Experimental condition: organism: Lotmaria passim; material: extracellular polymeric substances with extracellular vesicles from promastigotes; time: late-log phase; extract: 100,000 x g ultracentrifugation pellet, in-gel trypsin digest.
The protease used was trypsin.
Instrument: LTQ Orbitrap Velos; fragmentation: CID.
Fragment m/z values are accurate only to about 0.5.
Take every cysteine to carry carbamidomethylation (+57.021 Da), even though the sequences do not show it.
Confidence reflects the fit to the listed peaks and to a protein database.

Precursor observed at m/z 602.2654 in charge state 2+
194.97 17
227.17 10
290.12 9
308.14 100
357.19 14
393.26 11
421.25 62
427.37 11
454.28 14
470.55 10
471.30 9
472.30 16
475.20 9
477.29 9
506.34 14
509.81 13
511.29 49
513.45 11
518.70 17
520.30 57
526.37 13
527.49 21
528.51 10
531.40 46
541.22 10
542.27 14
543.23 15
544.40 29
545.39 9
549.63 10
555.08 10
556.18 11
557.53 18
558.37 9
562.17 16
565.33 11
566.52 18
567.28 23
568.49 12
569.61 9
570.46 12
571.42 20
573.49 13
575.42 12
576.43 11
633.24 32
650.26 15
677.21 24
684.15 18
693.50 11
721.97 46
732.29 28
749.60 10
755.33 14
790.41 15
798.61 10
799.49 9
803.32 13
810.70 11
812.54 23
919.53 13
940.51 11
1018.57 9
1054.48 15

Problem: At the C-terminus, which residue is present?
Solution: M, methionine.

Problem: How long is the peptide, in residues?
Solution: 12 residues in total.

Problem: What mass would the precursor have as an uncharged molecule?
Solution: The m/z less the proton mass (1.00728), all multiplied by 2, is 1202.516 Da.

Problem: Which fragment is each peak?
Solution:
- 308.14: y6-H2O++
- 633.24: y6
- 732.29: y7
- 472.30: b5
- 562.17: y5
- 1054.48: b11
- 454.28: b5-H2O
- 803.32: y8
- 475.20: y4

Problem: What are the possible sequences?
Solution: VGDEAVASHSTM, 99%

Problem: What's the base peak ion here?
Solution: m/z 308.14 is assigned as y6-H2O++, that is, the last 6 residues (ASHSTM), charge 2+ after loss of water.

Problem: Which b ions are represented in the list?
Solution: b5 and b11.

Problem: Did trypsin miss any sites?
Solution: Zero.

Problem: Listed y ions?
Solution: y4, y5, y6, y7 and y8.